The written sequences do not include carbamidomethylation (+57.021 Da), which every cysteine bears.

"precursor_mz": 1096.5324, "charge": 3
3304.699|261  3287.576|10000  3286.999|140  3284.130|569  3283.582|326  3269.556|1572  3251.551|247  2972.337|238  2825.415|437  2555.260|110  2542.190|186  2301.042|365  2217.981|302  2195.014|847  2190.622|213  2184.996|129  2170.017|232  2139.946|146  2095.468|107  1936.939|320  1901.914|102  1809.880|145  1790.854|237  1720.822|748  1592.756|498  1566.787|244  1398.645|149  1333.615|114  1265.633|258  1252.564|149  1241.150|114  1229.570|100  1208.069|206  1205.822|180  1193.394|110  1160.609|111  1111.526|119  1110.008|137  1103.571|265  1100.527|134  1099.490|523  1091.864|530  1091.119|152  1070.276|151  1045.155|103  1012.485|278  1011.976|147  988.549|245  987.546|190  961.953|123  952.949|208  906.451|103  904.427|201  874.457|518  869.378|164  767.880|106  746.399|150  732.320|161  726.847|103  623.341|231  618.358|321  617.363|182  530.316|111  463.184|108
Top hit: FEGEPATHTQPGVQLQSNTYDLQESNVGLK [90%]
PTMs: none
Precursor error: +0.4 ppm
Explained intensity: 60%
Cleavages seen: 13 of 29
From protein: Septin-6 (Septin6, Q9R1T4)
Location: 67-96
Taxon: Mus musculus
Assignments:
463.184,b_4
617.363,y_6
732.320,b_7
746.399,y_7
869.378,b_8
874.457,y_8
904.427,b_17²⁺
952.949,b_18-NH3²⁺
987.546,y_9
1011.976,b_19²⁺
1012.485,b_19²⁺ isotope
1252.564,b_12
1265.633,y_11
1333.615,b_13-H2O
1592.756,b_15
1720.822,b_16
1790.854,b_17-NH3
1936.939,y_17
2301.042,b_21
2542.190,b_23
2825.415,y_26
3287.576,parent

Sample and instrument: Organism of origin: Mus musculus. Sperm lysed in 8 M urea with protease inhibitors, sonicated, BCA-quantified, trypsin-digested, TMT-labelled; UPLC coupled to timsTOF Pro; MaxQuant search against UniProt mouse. Sample conditions: material: sperm from caudal epididymis; time: 8 weeks old; multiplexed genotypes: Tmem232 knockout and wild type. Proteins were subjected to digestion with trypsin. Which instrument? timsTOF Pro. These are deconvoluted peaks, so an ion of higher charge, the precursor included, can appear at its 1+ m/z.